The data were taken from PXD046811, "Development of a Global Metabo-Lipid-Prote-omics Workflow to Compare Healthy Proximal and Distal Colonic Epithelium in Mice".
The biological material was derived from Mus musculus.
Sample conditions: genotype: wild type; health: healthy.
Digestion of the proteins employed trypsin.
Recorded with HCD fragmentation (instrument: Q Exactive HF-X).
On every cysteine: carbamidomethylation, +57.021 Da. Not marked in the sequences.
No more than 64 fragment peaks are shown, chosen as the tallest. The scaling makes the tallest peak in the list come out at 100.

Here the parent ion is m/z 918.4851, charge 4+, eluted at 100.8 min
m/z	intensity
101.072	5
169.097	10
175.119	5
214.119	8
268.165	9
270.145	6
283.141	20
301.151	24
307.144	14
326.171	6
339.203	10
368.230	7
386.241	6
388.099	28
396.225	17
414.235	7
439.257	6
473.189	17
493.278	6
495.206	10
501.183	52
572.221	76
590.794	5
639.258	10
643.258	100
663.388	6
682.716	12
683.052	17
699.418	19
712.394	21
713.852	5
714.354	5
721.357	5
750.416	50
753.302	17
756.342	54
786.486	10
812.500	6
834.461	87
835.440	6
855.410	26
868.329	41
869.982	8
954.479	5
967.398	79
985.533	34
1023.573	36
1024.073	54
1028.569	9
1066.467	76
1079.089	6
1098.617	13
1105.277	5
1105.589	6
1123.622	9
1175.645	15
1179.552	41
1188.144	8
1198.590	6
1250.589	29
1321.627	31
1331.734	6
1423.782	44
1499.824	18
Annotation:
1024.073 y18^2 M+1
1023.573 y18^2
683.052 y18^3 M+1
682.716 y18^3
786.486 y7
1079.089 y19-17^2
270.145 b3-18
1198.590 b12
714.354 b14^2 M+1
101.072 imm. Q
713.852 b14^2
590.794 b12-18^2
175.119 y1
First choice: SSLATMAHAQSLVEAQPNVDKLVEDHLAVQSLIR 60%; or another sequence or form 40%
Measured neutral mass: 3669.911 Da
Further peaks fit a co-eluting peptide: VNSLPEVLPILNSNEAK [z=2] - b2 214.119, b3 301.151, b4 414.235, y9 985.533, y10 1098.617, y13 1423.782